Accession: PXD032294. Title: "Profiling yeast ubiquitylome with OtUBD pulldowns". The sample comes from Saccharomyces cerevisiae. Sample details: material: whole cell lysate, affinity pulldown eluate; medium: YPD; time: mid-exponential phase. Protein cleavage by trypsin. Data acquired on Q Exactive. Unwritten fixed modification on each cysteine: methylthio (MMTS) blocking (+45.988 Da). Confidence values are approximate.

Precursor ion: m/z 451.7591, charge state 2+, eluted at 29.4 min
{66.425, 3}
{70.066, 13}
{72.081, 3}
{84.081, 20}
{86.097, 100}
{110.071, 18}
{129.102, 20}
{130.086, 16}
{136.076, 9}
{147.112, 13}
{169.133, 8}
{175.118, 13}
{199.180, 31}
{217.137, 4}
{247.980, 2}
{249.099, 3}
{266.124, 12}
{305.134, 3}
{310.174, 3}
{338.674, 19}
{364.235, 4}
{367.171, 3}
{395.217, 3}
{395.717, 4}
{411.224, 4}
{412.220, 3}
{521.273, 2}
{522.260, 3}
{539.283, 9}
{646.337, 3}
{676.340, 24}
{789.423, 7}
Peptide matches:
  IIHQTYK - 99%
Elemental formula: C42H67N11O11
Calculated monoisotopic mass: 901.5022 Da
Matched intensity: 84%
Backbone bonds with an ion: 6 of 6
Neutral mass: 901.504 Da
Ions assigned: 86.097 (L/I immonium) | 199.180 (a2+) | 676.340 (y5+) | 129.102 (y1-H2O+) | 84.081 (K-NH3 immonium) | 338.674 (y5++) | 110.071 (H immonium) | 130.086 (y1-NH3+) | 147.112 (y1+) | 266.124 (internal HQ) | 539.283 (y4+) | 136.076 (Y immonium) | 789.423 (y6+) | 411.224 (y3+) | 364.235 (b3+) | 522.260 (y4-NH3+) | 367.171 (internal HQT) | 310.174 (y2+) | 395.217 (y6++) | 521.273 (y4-H2O+)